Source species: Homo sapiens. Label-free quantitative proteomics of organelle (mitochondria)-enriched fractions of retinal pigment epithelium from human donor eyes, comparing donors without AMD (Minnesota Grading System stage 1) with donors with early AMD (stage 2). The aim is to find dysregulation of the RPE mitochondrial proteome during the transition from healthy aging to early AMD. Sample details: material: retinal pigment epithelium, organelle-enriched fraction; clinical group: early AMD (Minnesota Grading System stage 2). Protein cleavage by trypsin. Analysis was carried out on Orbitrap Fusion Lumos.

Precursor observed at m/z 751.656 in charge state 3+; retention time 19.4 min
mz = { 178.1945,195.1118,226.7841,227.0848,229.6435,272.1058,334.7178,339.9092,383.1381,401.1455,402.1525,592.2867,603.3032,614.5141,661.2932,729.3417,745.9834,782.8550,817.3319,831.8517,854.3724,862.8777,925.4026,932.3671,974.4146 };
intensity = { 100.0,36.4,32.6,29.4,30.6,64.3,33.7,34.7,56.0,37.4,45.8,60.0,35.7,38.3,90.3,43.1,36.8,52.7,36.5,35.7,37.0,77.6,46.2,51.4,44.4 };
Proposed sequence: C[+39.9949]KEQC[+57.0215]SRPPTC[+57.0215]HHTSQEK - weak, 40%
Neutral mass: 2251.946 Da
Identified fragments:
mz,ion
592.2867,y(5)+
729.3417,y(6)+ +H
661.2932,y(11)++
782.8550,y(13)++ +SR
862.8777,y(14)++ +C[+57.0215]
272.1058,b(2)+ +C[+39.9949]K
401.1455,b(3)+ +E
932.3671,b(7)+
854.3724,y(14)-NH3++
383.1381,b(3)-H2O+
745.9834,parent-NH3+++
195.1118,int. PP